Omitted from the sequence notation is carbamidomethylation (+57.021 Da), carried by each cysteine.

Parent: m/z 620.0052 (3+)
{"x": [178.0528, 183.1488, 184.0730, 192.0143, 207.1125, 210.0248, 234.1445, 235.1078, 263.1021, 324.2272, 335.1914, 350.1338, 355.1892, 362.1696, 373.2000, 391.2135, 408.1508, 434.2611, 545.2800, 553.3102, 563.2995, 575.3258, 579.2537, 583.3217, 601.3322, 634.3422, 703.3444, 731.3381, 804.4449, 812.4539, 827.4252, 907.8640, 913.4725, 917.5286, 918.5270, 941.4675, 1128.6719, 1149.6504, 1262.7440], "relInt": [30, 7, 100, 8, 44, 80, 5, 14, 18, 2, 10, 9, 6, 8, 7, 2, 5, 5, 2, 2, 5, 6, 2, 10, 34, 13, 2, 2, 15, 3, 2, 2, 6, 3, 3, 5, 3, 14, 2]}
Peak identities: -
Peptide candidates: not identified

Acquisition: Organism(s): Salmo salar. Plasma diluted to 40 µg protein, in-solution trypsin digestion, ZipTip C18 cleanup; nanoLC on 50 cm Acclaim PepMap C18 coupled to Q Exactive, DDA top-10 HCD, label-free MS1 quantification with MaxQuant. Proteins were digested with trypsin. Acquired on Q Exactive.